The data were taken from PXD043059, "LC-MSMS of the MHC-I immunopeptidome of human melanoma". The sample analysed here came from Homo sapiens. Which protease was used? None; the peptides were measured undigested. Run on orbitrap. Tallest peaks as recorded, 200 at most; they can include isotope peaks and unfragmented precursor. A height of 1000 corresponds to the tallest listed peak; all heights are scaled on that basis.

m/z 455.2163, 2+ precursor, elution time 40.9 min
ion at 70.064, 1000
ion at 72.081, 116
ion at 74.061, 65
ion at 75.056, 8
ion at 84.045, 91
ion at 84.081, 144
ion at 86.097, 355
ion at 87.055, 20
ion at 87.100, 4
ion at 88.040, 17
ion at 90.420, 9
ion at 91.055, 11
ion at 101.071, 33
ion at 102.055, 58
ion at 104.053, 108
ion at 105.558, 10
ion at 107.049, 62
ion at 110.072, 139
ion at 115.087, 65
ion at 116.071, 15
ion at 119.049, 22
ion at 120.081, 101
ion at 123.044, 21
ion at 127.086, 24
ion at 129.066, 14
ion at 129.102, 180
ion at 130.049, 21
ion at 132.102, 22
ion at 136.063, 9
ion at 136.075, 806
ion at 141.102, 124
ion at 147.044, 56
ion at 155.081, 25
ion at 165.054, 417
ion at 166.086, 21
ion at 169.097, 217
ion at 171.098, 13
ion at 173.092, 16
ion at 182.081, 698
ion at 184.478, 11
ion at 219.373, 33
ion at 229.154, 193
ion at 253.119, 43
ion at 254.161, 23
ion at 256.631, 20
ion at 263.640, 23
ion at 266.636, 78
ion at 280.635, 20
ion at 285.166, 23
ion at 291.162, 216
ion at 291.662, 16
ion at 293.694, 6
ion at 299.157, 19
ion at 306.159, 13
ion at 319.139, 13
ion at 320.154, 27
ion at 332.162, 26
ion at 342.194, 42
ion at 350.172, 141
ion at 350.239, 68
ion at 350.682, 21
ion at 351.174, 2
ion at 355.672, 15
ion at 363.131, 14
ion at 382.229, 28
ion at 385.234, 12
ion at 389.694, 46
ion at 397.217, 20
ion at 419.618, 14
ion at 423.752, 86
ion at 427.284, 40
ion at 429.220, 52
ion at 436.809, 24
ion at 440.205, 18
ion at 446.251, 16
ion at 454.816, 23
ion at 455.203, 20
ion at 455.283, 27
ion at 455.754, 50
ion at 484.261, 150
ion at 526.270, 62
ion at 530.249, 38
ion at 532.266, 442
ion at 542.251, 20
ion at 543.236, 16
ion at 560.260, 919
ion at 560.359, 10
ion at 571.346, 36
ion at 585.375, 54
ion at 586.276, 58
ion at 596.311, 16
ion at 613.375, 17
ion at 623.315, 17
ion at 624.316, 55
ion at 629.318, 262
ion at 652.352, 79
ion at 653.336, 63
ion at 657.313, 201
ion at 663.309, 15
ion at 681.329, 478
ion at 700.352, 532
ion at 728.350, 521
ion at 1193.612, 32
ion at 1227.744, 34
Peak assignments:
- y1, 182.081
- y2, 253.119
- y3, 350.172
- b2, 129.066
- b3, 285.166
- b5, 429.220
- b6, 560.260
- b6++, 280.635
- b7, 657.313
- b8, 728.350
- y3-H2O, 332.162
- b6-H2O, 542.251
- b6-NH3, 543.236
- b7-H2O++, 320.154
- b8-H2O++, 355.672
- a2, 101.071
- a6, 532.266
- a7, 629.318
- a8, 700.352
- internal PA-CO, 141.102
- internal PA, 169.097
- imm(P), 70.064
- imm(M), 104.053
- imm(Y), 136.075
- y3 13C, 351.174
Top hit: GARGSMPAY [99%]
Modified residues: none
Precursor error: +0.7 ppm
Share of listed intensity explained: 58%
Bond coverage: 6 of 8
Organism: Homo sapiens
Neutral mass: 908.418 Da
Stretches of unproven order: G1-A2, G4-S5